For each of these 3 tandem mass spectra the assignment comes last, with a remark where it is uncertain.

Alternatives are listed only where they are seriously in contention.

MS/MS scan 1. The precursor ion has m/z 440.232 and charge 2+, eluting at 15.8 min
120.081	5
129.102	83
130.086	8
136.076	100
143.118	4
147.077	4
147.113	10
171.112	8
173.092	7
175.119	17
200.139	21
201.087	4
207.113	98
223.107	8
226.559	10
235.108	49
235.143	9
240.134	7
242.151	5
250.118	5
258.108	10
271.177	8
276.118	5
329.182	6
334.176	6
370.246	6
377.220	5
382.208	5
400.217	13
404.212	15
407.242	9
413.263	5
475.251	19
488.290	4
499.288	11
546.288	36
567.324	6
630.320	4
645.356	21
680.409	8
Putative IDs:
1. AYVAAKEQ [0.99]
Ion assignments: Y immonium 136.076 | int VA-CO 143.118 | y1 147.077 | int VA 171.112 | int AK 200.139 | a2 207.113 | b2 235.108 | int VAA 242.151 | y2-H2O 258.108 | int AAK 271.177 | y2 276.118 | int AKE 329.182 | b3 334.176 | int VAAK 370.246 | int AAKE 400.217 | y3 404.212 | y4 475.251 | y5 546.288 | y6 645.356

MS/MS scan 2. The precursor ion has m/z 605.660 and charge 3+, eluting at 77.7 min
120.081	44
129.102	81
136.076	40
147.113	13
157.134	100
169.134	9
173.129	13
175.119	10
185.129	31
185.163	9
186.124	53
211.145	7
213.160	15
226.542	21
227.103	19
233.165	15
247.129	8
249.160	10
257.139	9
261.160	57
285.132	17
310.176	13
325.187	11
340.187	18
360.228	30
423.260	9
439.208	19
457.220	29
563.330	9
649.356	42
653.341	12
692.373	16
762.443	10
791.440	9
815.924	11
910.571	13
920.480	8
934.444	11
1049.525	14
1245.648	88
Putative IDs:
1. AIAEGKPVEEVQ[Deamidated]QLFR [0.50]
2. ALAEGKPVEEVQ[Deamidated]QLFR [0.50]
Mass alone cannot separate the I and L versions.
Ion assignments for the first candidate: F immonium 120.081 | a2 157.134 | y1 175.119 | b2 185.129 | int GK 186.124 | int LF-CO 233.165 | int LF 261.160 | b7-H2O(2+) 325.187 | y4 563.330 | y5 692.373 | y6 791.440 | y14(2+) 815.924 | y7 920.480 | y8 1049.525 | y10 1245.648

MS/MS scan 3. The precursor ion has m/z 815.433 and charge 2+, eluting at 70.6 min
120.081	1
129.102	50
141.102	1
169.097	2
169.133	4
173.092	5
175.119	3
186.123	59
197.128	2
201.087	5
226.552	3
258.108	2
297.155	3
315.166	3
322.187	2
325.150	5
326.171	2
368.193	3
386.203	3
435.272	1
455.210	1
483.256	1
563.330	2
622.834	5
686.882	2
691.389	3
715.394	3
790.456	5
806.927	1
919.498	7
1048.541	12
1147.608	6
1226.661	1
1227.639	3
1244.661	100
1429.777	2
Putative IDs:
1. AEGKPVEEVQQLFR [0.99]
Ion assignments: F immonium 120.081 | int PV-CO 169.133 | a2 173.092 | y1 175.119 | int GK 186.123 | int PV 197.128 | b2 201.087 | b3 258.108 | int EGK-H2O 297.155 | int EGK 315.166 | y2 322.187 | int PVE 326.171 | b4-H2O 368.193 | b4 386.203 | y3 435.272 | int PVEE 455.210 | b5 483.256 | y4 563.330 | y10(2+) 622.834 | y11(2+) 686.882 | y5 691.389 | y12(2+) 715.394 | y6 790.456 | precursor-NH3(2+) 806.927 | y7 919.498 | y8 1048.541 | y9 1147.608 | y10-H2O 1226.661 | y10-NH3 1227.639 | y10 1244.661 | y12 1429.777

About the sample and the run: The origin of the sample is Fervidobacterium pennivorans DSM 9078. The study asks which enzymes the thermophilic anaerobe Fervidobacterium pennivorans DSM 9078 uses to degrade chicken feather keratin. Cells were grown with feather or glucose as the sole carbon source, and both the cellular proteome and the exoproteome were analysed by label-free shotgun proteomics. The sample: strain: DSM 9078; genome: CP003260. enzyme=trypsin. Measurements were performed with Orbitrap Exploris 480 as the instrument.